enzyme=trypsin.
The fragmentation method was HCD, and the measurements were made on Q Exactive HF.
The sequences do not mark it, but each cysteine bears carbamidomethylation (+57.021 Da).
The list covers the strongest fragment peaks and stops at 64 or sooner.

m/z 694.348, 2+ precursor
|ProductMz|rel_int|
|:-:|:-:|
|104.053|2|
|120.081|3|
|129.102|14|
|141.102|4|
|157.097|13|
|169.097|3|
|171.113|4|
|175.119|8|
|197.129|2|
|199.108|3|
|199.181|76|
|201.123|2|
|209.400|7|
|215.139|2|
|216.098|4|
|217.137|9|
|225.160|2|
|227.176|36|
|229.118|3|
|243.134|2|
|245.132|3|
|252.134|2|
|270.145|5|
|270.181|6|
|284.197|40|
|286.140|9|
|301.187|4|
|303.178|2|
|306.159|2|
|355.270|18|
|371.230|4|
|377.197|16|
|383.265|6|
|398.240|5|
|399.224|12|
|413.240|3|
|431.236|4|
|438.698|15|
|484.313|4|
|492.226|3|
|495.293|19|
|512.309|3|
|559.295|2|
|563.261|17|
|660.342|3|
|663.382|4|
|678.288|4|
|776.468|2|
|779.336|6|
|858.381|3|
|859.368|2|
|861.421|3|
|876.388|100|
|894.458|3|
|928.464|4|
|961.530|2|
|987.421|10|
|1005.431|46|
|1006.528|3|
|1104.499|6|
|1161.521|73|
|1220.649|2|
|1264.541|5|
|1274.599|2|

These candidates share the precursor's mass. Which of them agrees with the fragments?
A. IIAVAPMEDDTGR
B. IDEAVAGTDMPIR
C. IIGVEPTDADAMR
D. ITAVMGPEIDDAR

C. How many b and y ions match? 4 for A, 3 for B, 17 for C and 3 for D.

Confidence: secure
Fragment annotation: 175.119 y1 +R, 306.159 y2 +M, 377.197 y3 +A, 492.226 y4 +D, 563.261 y5 +A, 678.288 y6 +D, 779.336 y7 +T, 876.388 y8 +P, 438.698 y8++, 1005.431 y9 +E, 1104.499 y10 +V, 1161.521 y11 +G, 1274.599 y12 +I, 227.176 b2 +II, 284.197 b3 +G, 383.265 b4 +V, 512.309 b5 +E, 858.381 y8-H2O, 859.368 y8-NH3, 987.421 y9-H2O, 199.181 a2, 355.270 a4, 484.313 a5, 129.102 int. GV-CO, 157.097 int. GV, 171.113 int. IG, 199.108 int. PT, 201.123 int. VE-CO, 229.118 int. VE, 270.181 int. IGV, 286.140 int. GVE, 399.224 int. IGVE, 104.053 imm M